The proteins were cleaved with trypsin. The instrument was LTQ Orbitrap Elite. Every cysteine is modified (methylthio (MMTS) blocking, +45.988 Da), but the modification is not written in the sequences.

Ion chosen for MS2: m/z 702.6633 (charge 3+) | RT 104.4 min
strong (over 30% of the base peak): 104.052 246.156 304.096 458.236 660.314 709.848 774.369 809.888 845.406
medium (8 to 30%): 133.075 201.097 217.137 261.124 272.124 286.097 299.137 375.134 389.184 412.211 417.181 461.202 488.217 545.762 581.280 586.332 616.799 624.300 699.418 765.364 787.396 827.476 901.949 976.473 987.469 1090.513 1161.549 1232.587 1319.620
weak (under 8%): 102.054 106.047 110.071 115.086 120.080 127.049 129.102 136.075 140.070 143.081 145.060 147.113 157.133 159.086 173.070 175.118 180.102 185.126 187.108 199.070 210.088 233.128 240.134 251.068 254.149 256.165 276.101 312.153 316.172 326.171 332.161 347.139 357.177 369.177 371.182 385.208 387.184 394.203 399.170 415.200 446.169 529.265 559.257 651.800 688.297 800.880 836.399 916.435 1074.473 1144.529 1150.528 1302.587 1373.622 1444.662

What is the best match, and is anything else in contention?
  GDMLAAEVSAANCQLKPDAR (99%)

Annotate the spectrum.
[(175.118, "y1"), (246.156, "y2"), (458.236, "y4"), (586.332, "y5"), (699.418, "y6"), (827.476, "y7"), (976.473, "y8"), (1090.513, "y9"), (545.762, "y9++"), (1161.549, "y10"), (581.280, "y10++"), (1232.587, "y11"), (616.799, "y11++"), (1319.620, "y12"), (660.314, "y12++"), (709.848, "y13++"), (774.369, "y14++"), (809.888, "y15++"), (845.406, "y16++"), (901.949, "y17++"), (304.096, "b3"), (417.181, "b4"), (488.217, "b5"), (559.257, "b6"), (688.297, "b7"), (1144.529, "y10-NH3"), (1302.587, "y12-NH3"), (651.800, "y12-NH3++"), (765.364, "y14-H2O++"), (800.880, "y15-H2O++"), (836.399, "y16-H2O++"), (399.170, "b4-H2O"), (145.060, "a2"), (276.101, "a3"), (389.184, "a4"), (115.086, "internal-AA-CO"), (143.081, "internal-AA"), (187.108, "internal-VS"), (256.165, "internal-LAA"), (272.124, "internal-AAE"), (316.172, "internal-MLA"), (385.208, "internal-LAAE"), (102.054, "imm. E"), (104.052, "imm. M")]

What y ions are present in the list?
y1, y2, y4, y5, y6, y7, y8, y9, y10, y11, y12, y13, y14, y15, y16 and y17.

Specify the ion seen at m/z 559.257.
Ion b6 is the peak at m/z 559.257: the first 6 residues (GDMLAA), charge 1+.

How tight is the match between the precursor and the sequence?
The error is -1.1 ppm relative to the theoretical m/z of 702.6641.